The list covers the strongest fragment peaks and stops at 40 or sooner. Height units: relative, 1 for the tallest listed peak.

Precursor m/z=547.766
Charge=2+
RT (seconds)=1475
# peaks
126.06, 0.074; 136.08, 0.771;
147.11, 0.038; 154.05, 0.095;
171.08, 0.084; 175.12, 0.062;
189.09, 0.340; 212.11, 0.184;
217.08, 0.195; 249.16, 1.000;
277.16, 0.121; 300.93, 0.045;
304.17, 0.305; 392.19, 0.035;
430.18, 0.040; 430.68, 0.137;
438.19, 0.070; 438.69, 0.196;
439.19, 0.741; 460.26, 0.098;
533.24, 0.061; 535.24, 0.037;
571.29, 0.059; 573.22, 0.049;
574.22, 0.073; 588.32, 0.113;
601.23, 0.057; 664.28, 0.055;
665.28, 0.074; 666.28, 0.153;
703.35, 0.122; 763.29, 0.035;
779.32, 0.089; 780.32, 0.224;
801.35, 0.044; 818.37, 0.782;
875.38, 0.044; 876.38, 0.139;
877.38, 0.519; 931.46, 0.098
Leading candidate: YIDDQGNAAK
ID confidence: 99%
Alternatives: none in contention
Calculated monoisotopic mass: 1093.5040 Da; Share of listed intensity explained: 51%; Bond coverage: 7 of 9; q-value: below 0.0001; Precursor neutral mass: 1093.517 Da; Order not shown by the fragments: G6-A8
Explained peaks: immonium Y (136.08) | y(1) (147.11) | a(2) (249.16) | b(2) (277.16) | b(3) (392.19) | y(5) (460.26) | y(6)-NH3 (571.29) | y(6) (588.32) | y(7) (703.35) | y(8)-NH3 (801.35) | y(8) (818.37) | b(8) (877.38) | y(9) (931.46)

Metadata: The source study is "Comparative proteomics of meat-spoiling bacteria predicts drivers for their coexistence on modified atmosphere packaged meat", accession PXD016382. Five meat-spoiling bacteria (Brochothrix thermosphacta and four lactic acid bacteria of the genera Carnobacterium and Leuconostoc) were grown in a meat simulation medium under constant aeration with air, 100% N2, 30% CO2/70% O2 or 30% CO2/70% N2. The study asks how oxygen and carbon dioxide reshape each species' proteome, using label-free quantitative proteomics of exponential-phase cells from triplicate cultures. Experimental condition: material: bacterial cells; medium: meat simulation medium; time: exponential growth phase. The digest was prepared with trypsin. Acquisition: HCD on Q Exactive HF-X.